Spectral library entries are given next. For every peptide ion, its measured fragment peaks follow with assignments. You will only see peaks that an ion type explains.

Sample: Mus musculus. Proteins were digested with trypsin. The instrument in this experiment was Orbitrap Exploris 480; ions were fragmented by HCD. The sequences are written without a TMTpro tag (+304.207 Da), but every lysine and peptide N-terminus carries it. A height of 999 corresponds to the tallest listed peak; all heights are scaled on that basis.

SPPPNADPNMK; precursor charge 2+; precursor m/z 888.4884
1. 167.118		32 = internal PP-CO
2. 195.113		58 = internal PP
3. 212.104		59 = internal PN
4. 305.215		95 = cleaved tag
5. 309.156		34 = internal PPN
6. 364.252		121 = a1
7. 380.194		40 = internal PPNA
8. 392.247		479 = b1
9. 398.168		126 = internal PNAD
10. 406.210		40 = internal PPPN
11. 451.321		171 = y1
12. 477.247		59 = internal PPPNA
13. 495.221		334 = internal PPNAD
14. 582.363		109 = y2
15. 592.275		469 = internal PPPNAD
16. 595.814		57 = y8 2+
17. 644.341		342 = y9 2+
18. 692.867		202 = y10 2+
19. 696.407		52 = y3
20. 776.433		34 = y4-NH3
21. 793.460		999 = y4
22. 908.487		76 = y5
23. 979.525		37 = y6
24. 983.516		86 = b7
25. 1093.567		29 = y7
26. 1190.620		130 = y8
27. 1287.673		136 = y9
28. 1384.726		169 = y10
Reliability: 99%

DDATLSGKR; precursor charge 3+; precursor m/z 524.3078
1. 112.088		138 = R-NH3 immonium
2. 158.093		132 = y1-NH3
3. 175.119		999 = y1
4. 518.827		171 = y7 2+
5. 535.270		319 = b2
6. 606.308		175 = b3
7. 707.357		169 = b4
8. 734.451		149 = y4-NH3
Reliability: 99%